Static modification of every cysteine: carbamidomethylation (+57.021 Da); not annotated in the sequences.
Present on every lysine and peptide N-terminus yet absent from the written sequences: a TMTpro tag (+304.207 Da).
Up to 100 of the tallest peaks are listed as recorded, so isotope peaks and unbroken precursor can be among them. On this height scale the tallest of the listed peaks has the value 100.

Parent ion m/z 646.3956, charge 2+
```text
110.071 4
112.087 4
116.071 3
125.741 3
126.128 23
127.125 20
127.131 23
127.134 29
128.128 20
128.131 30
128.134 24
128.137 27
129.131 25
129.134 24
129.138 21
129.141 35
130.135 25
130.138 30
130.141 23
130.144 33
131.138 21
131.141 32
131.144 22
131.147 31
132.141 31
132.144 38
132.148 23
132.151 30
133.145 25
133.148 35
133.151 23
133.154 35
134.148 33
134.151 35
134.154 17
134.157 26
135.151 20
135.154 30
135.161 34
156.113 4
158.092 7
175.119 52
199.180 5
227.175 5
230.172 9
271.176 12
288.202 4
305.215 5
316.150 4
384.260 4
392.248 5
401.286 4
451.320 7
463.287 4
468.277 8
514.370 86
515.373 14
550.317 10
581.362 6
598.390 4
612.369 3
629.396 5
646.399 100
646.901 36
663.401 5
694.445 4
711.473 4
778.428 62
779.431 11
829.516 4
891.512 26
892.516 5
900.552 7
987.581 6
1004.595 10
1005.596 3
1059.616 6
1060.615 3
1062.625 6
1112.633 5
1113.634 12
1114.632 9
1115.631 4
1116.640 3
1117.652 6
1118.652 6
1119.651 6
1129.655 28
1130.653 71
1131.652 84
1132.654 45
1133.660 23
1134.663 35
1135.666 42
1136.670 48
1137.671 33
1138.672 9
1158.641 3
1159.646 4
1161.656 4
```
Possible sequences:
1. SASLDLLLR [highly likely]
Modifications: only the fixed ones | Chemical formula: C51[13C]7H103N13[15N]2O17 | Mass error: -5.1 ppm | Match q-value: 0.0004 | Source protein: E3 ubiquitin-protein ligase HERC2 (HERC2, O95714) | Organism: Homo sapiens | Observed mass: 1290.777 Da | Order not fixed by the main ion series: none
Annotated peaks: [(112.087, "imm. R-NH3"), (126.128, "tag reporter"), (127.125, "tag reporter"), (127.131, "tag reporter"), (127.134, "tag reporter"), (128.128, "tag reporter"), (128.131, "tag reporter"), (128.134, "tag reporter"), (128.137, "tag reporter"), (129.131, "tag reporter"), (129.134, "tag reporter"), (129.138, "tag reporter"), (129.141, "tag reporter"), (130.135, "tag reporter"), (130.138, "tag reporter"), (130.141, "tag reporter"), (130.144, "tag reporter"), (131.138, "tag reporter"), (131.141, "tag reporter"), (131.144, "tag reporter"), (131.147, "tag reporter"), (132.141, "tag reporter"), (132.144, "tag reporter"), (132.148, "tag reporter"), (132.151, "tag reporter"), (133.145, "tag reporter"), (133.148, "tag reporter"), (133.151, "tag reporter"), (133.154, "tag reporter"), (134.148, "tag reporter"), (134.151, "tag reporter"), (134.154, "tag reporter"), (134.157, "tag reporter"), (135.151, "tag reporter"), (135.154, "tag reporter"), (135.161, "tag reporter"), (158.092, "y1-NH3"), (175.119, "y1"), (271.176, "y2-NH3"), (288.202, "y2"), (305.215, "intact tag"), (316.150, "internal SLD"), (384.260, "y3-NH3"), (392.248, "b1"), (401.286, "y3"), (463.287, "b2"), (514.370, "y4"), (515.373, "y4 isotope"), (550.317, "b3"), (612.369, "y5-NH3"), (629.396, "y5"), (646.399, "prec++"), (646.901, "prec++ isotope"), (663.401, "b4"), (778.428, "b5"), (779.431, "b5 isotope"), (829.516, "y7"), (891.512, "b6"), (892.516, "b6 isotope"), (900.552, "y8"), (1004.595, "b7"), (1005.596, "b7 isotope")]

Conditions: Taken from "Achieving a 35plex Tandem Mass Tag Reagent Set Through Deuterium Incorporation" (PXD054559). Sample species: Homo sapiens. Recorded for this sample: material: cells. Digestion protease: trypsin. Fragmentation used: HCD.